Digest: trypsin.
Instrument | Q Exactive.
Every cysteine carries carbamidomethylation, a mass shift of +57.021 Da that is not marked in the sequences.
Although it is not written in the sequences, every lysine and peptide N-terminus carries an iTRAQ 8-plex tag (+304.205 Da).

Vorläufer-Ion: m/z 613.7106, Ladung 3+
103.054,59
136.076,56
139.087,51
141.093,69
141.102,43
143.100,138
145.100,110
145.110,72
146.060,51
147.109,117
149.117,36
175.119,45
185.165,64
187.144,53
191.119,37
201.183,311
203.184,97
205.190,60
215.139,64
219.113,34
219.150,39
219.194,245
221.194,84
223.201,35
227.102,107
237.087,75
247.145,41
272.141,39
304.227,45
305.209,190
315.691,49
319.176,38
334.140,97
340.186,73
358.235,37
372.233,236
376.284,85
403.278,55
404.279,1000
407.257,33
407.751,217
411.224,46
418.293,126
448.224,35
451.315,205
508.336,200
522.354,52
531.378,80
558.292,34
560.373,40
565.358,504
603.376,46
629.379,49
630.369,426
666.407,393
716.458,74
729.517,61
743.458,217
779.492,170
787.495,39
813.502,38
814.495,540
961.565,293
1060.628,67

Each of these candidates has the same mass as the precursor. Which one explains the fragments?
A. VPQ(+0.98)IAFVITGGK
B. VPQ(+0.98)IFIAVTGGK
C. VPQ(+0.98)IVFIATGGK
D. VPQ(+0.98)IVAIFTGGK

VPQ(+0.98)IAFVITGGK, listed as A. Number of matched b and y ions: 11 for A, 7 for B, 7 for C and 7 for D.

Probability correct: 95%
Ion assignments: y1 +K (451.315), y2 +G (508.336), y3 +G (565.358), y4 +T (666.407), y5 +I (779.492), b1 +V (404.279), b3 +PQ(+0.98) (630.369), b4 +I (743.458), b5 +A (814.495), b6 +F (961.565), b7 +V (1060.628), a1 (376.284), internal-IT-CO (187.144), internal-AF-CO (191.119), internal-IT (215.139), internal-AF (219.113), internal-PQ(+0.98) (227.102), internal-FV (247.145), internal-PQ(+0.98)I (340.186), internal-PQ(+0.98)IA (411.224), internal-PQ(+0.98)IAF (558.292), cleaved tag (305.209)